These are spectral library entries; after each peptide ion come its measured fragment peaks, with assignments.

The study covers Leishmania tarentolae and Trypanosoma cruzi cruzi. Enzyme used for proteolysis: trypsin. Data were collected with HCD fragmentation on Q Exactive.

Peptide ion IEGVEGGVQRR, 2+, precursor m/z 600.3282
86.097 [100] "imm. L/I"
88.040 [15]
97.305 [7]
97.675 [49]
99.966 [6]
102.056 [13] "imm. E"
107.265 [7]
110.072 [58]
112.087 [31] "imm. R-NH3"
117.905 [9]
129.103 [17] "internal GV-CO"
133.061 [33]
157.097 [8] "internal GV"
175.119 [73] "y1"
192.078 [14]
209.104 [22]
215.140 [56] "a2"
243.135 [47] "b2"
244.093 [16] "internal EGG"
285.456 [8]
288.204 [9]
300.156 [35] "b3"
312.178 [10]
336.700 [30] "y6²⁺"
371.229 [16] "a4"
399.225 [13] "b4"
479.268 [9] "y9²⁺"
543.783 [11] "y10²⁺"
655.362 [23] "y6-NH3"
656.355 [14]
657.348 [12]
672.388 [10] "y6"
784.407 [30] "y7-NH3"
801.431 [10] "y7"
936.591 [9]
940.496 [21] "y9-NH3"
957.528 [11] "y9"
990.506 [23]
1043.553 [18]
1069.534 [11] "y10-NH3"
Posterior probability: 0.99